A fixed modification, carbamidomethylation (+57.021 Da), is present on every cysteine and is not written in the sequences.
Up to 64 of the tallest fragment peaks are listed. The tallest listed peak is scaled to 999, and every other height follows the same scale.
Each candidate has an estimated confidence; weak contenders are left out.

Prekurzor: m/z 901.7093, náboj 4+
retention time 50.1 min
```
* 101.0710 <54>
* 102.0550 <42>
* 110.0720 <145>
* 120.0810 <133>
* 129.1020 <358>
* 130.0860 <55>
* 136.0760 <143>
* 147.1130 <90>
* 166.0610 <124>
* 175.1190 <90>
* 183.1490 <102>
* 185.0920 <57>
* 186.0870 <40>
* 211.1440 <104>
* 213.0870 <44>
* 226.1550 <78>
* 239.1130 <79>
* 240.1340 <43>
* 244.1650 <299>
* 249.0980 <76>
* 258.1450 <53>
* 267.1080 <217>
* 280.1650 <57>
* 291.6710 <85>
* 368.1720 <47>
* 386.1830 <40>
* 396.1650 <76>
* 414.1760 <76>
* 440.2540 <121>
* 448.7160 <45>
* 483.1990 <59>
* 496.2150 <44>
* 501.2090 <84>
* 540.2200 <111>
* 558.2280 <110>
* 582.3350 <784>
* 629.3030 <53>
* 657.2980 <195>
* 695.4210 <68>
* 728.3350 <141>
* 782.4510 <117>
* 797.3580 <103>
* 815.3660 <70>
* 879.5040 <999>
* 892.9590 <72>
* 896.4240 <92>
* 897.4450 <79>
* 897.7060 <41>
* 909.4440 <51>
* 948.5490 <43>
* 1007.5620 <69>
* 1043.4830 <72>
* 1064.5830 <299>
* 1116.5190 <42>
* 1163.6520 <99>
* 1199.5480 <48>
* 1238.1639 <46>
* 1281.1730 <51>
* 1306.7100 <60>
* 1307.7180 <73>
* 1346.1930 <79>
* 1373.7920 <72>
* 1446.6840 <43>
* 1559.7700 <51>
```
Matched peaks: 175.1190 = y1; 582.3350 = y6; 291.6710 = y6²⁺; 695.4210 = y7; 782.4510 = y8; 879.5040 = y9; 440.2540 = y9²⁺; 1007.5620 = y10; 1064.5830 = y11; 1163.6520 = y12; 1373.7920 = y14; 948.5490 = y19²⁺; 1281.1730 = y26²⁺; 166.0610 = b1; 267.1080 = b2; 414.1760 = b3; 501.2090 = b4; 558.2280 = b5; 657.2980 = b6; 728.3350 = b7; 815.3660 = b8; 1043.4830 = b10; 249.0980 = b2-H2O; 396.1650 = b3-H2O; 483.1990 = b4-H2O; 540.2200 = b5-H2O; 797.3580 = b8-H2O; 896.4240 = b9-H2O; 448.7160 = b9-H2O²⁺; 1446.6840 = b29-NH3²⁺; 239.1130 = a2; 386.1830 = a3; 629.3030 = a6; 897.4450 = precursor-NH3⁴⁺; 183.1490 = internal PI-CO; 185.0920 = internal PS; 186.0870 = internal GQ; 211.1440 = internal PI; 240.1340 = internal VAS-H2O; 258.1450 = internal VAS; 101.0710 = Q immonium; 102.0550 = E immonium; 110.0720 = H immonium; 120.0810 = F immonium
Potential peptides:
- (fo)-HTFSGVASVESSSGEAFHVGKTPIVGQPSIPGGPVR (90%)
Modifications: formylation on the N-terminus; Molecular formula: C159H247N45O51; Monoisotopic mass: 3602.8118 Da; Precursor error: -1.0 ppm; Share of listed intensity explained: 76%; Bond coverage: 19 of 35; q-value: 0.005; Observed mass: 3602.808 Da; Order not fixed by the main ion series: V9-E10, S11-F17, H18-T22, P23-I24, P31-V35

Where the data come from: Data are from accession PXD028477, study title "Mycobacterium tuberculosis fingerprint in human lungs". Species in the dataset: Homo sapiens and Mycobacterium tuberculosis H37Rv. The proteins underwent trypsin digestion. Instrument | Q Exactive HF-X.